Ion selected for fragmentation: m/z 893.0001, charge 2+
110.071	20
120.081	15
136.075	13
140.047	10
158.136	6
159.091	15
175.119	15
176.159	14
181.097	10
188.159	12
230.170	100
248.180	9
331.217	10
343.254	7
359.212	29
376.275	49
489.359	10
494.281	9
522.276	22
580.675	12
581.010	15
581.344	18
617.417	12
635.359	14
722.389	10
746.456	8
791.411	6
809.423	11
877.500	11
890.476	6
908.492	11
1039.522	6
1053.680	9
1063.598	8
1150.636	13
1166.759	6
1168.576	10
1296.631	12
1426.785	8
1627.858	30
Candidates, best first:
* (tmt)-EYLSSVMEQIK(tmt) | firm
PTMs: a TMT 6/10/11-plex tag on the N-terminus and a TMT 6/10/11-plex tag on K11; Elemental formula: C74[13C]8H135N15[15N]2O24S; Calculated mass: 1783.9796 Da; Error: +3.4 ppm; Share of listed intensity explained: 63%; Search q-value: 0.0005; Taxon: Nematostella vectensis; Precursor neutral mass: 1783.986 Da
Identified fragments: {"immonium Y": 136.08, "cleaved tag": 230.17, "a1": 331.22, "b1": 359.21, "y1": 376.28, "y2": 489.36, "a2": 494.28, "b2": 522.28, "y3": 617.42, "b3": 635.36, "b4": 722.39, "y4": 746.46, "b5-18": 791.41, "b5": 809.42, "y5": 877.50, "b6-18": 890.48, "b6": 908.49, "b7": 1039.52, "y7": 1063.60, "y8": 1150.64, "b8": 1168.58, "b9": 1296.63, "y10": 1426.79}

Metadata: The sample was obtained from Nematostella vectensis. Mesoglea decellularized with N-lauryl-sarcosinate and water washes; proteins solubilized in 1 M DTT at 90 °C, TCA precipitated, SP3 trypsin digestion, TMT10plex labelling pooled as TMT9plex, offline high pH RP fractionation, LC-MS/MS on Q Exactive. Experimental condition: material: decellularized mesoglea (extracellular matrix). Cleavage enzyme: trypsin. MS instrument: Q Exactive.